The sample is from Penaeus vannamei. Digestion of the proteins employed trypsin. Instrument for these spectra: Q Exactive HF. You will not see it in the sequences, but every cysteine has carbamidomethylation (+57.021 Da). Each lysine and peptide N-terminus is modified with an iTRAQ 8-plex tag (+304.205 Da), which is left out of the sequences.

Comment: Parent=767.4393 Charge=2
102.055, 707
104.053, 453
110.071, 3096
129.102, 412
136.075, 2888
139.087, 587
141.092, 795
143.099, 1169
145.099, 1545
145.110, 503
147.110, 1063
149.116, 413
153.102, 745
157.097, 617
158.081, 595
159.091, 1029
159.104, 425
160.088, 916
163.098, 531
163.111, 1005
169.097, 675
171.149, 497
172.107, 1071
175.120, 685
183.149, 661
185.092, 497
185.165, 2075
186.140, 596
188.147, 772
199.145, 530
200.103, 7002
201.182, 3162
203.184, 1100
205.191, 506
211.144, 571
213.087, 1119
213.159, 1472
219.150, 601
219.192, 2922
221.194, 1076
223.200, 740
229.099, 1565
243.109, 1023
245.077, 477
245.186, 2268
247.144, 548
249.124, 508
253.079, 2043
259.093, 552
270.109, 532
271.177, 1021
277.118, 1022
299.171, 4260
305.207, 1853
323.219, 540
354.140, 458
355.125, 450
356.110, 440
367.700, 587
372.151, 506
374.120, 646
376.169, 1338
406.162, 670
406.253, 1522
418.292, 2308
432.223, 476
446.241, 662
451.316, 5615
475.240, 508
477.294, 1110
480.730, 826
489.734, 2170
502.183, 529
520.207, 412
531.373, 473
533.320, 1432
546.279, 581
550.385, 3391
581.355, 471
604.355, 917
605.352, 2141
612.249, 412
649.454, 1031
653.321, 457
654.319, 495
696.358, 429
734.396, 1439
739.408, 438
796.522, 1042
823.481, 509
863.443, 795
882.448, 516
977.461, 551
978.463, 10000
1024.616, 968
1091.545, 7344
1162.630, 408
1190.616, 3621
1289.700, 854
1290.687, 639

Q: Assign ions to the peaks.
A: 102.055 (imm(E)); 245.186 (y2); 356.110 (EED-H2O internal); 374.120 (EED internal); 406.253 (b1); 477.294 (b2); 605.352 (b3); 734.396 (b4); 863.443 (b5); 978.463 (b6); 1091.545 (b7); 1190.616 (b8); 1289.700 (b9)

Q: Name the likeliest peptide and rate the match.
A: TAQEEDLVVIL
Confidence: 0.99

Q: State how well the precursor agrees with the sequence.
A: Using the theoretical m/z of 767.4375, one obtains an error of +2.3 ppm.

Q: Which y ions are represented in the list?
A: y2.

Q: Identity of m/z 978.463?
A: m/z 978.463: b6, the first 6 residues (TAQEED), charge 1+.